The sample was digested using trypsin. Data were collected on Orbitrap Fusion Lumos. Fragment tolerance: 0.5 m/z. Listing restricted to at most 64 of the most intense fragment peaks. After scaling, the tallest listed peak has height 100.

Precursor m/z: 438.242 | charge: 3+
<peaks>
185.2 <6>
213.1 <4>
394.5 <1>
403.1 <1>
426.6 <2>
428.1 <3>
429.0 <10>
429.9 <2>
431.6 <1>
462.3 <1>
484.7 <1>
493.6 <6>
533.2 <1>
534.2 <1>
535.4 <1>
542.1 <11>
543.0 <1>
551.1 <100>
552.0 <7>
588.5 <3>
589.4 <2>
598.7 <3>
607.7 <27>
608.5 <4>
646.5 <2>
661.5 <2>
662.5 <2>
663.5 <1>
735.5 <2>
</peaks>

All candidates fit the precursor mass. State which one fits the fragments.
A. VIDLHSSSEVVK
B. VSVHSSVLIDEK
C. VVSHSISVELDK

A

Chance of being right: 0.99
Fragment ions: 185.2 -> a_2+ | 213.1 -> b_2+ | 493.6 -> y_9++ | 542.1 -> y_10-H2O++ or y_10-NH3++ | 551.1 -> y_10++ | 607.7 -> y_11++